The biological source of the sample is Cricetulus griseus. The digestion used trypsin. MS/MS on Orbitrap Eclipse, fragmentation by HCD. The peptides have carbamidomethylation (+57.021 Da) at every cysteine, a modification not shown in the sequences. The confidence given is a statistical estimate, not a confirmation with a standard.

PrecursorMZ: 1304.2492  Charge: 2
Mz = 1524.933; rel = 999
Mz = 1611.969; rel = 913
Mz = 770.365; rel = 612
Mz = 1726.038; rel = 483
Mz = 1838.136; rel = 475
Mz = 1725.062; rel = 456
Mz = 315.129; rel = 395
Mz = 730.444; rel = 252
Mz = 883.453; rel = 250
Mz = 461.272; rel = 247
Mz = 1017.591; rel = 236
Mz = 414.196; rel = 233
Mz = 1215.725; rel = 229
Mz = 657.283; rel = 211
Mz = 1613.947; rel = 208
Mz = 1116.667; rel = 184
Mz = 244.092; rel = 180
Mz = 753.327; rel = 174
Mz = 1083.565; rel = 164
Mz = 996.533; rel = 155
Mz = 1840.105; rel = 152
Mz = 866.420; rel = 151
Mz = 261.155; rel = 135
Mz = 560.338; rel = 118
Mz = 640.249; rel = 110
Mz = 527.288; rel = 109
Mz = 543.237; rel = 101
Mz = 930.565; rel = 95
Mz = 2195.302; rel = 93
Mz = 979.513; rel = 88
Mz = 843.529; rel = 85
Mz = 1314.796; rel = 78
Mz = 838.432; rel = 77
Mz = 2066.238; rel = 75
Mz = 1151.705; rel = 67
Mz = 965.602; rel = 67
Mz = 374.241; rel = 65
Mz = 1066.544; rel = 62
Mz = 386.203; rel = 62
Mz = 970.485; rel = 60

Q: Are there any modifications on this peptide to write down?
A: Negative.

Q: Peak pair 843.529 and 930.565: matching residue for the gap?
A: Gap 87.036: serine (S), residue mass 87.032.

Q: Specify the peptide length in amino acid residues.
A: It contains 26 residues.

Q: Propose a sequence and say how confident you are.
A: DQAVENILLSPLVVVSSLGLVSLGGK (0.99)

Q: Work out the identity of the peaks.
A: 244.092 [b2]; 261.155 [y3]; 315.129 [b3]; 374.241 [y4]; 386.203 [a4]; 414.196 [b4]; 461.272 [y5]; 543.237 [b5]; 560.338 [y6]; 640.249 [b6-NH3]; 657.283 [b6]; 730.444 [y8]; 770.365 [b7]; 843.529 [y9]; 866.420 [b8-NH3]; 883.453 [b8]; 930.565 [y10]; 979.513 [b9-NH3]; 996.533 [b9]; 1017.591 [y11]; 1066.544 [b10-NH3]; 1083.565 [b10]; 1116.667 [y12]; 1215.725 [y13]; 1314.796 [y14]; 1524.933 [y16]; 1611.969 [y17]; 1725.062 [y18]; 1838.136 [y19]

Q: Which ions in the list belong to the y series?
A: y3, y4, y5, y6, y8, y9, y10, y11, y12, y13, y14, y16, y17, y18 and y19.

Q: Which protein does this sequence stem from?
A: Serpin H1 (A0A8C2N2D8), residues 60 to 85.

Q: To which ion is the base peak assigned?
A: What appears at m/z 1524.933 is y16, namely the last 16 residues (PLVVVSSLGLVSLGGK), charge 1+.